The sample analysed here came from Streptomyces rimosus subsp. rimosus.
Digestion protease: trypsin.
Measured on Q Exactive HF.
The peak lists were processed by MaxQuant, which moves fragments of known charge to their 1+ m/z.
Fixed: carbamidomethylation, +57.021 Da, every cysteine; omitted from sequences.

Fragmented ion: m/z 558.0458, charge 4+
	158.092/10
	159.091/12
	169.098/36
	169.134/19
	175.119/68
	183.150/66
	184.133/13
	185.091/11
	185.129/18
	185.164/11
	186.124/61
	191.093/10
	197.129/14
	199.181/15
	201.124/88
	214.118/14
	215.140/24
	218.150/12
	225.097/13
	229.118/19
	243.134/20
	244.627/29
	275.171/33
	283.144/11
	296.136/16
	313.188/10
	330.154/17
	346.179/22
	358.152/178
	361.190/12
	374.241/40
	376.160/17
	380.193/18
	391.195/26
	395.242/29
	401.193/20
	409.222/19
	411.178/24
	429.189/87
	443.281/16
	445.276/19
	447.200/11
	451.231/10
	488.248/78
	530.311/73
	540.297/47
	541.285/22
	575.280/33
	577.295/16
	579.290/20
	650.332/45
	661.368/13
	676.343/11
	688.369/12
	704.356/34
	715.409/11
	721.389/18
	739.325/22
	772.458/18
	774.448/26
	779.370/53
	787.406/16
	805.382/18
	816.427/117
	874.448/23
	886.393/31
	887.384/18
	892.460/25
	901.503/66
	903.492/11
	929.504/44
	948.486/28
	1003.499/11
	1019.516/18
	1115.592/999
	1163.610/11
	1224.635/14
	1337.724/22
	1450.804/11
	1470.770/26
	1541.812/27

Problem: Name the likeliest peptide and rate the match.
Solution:
1. LEHAQAELLASHLGALSPTDR, 0.99

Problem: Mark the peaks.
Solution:
| m/z | ion |
|---|---|
| 175.119 | y1 +R |
| 391.195 | y3 +TD |
| 488.248 | y4 +P |
| 244.627 | y4^2 |
| 575.280 | y5 +S |
| 688.369 | y6 +L |
| 816.427 | y8 +GA |
| 929.504 | y9 +L |
| 577.295 | y11^2 +SH |
| 1224.635 | y12 +A |
| 1337.724 | y13 +L |
| 1450.804 | y14 +L |
| 243.134 | b2 +LE |
| 380.193 | b3 +H |
| 451.231 | b4 +A |
| 579.290 | b5 +Q |
| 650.332 | b6 +A |
| 779.370 | b7 +E |
| 892.460 | b8 +L |
| 1163.610 | b11 +LAS |
| 1470.770 | b14 +HLG |
| 1541.812 | b15 +A |
| 158.092 | y1-NH3 |
| 874.448 | b8-H2O |
| 1019.516 | b20-NH3^2 |
| 215.140 | a2 |
| 296.136 | int ASH |
| 409.222 | int LASH |

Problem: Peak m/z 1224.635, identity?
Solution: m/z 1224.635 is due to y12, that is, the last 12 residues (ASHLGALSPTDR), charge 1+.

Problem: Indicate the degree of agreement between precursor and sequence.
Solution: By calculation the m/z is 558.0460, which means an error of -0.4 ppm.

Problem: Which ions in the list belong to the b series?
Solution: b2, b3, b4, b5, b6, b7, b8, b11, b14 and b15.

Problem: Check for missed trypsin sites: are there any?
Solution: Missed cleavages: none.